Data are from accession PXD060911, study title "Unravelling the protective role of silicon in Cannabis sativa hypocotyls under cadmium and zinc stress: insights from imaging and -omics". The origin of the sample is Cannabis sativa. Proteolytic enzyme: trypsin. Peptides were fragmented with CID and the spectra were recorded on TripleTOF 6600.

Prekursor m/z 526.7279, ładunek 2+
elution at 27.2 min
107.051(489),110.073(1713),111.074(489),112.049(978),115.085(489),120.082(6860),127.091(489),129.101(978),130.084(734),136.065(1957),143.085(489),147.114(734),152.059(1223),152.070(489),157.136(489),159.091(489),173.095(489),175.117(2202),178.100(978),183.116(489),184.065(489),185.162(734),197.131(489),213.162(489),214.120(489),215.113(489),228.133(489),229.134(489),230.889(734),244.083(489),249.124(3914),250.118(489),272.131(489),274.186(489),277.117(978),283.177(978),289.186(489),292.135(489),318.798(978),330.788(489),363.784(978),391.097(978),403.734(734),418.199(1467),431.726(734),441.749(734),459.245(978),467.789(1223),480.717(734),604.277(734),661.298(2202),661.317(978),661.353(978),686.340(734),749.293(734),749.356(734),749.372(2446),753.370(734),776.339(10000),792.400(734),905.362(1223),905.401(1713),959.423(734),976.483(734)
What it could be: {"FEDGWENR": 0.99}
Modifications: none; Formula: C46H61N13O16; Theoretical neutral mass: 1051.4359 Da; Precursor error: +5.1 ppm; Cleavages seen: 6 of 7; Taxon: Cannabis sativa; Measured neutral mass: 1051.441 Da; Residues the ladder does not order: E6-N7
Explained peaks: Imm-F 120.082, Imm-W 159.091, y1 175.117, a2 249.124, y2-NH3 272.131, b2 277.117, y3 418.199, y4 604.277, y5 661.298, y7 905.362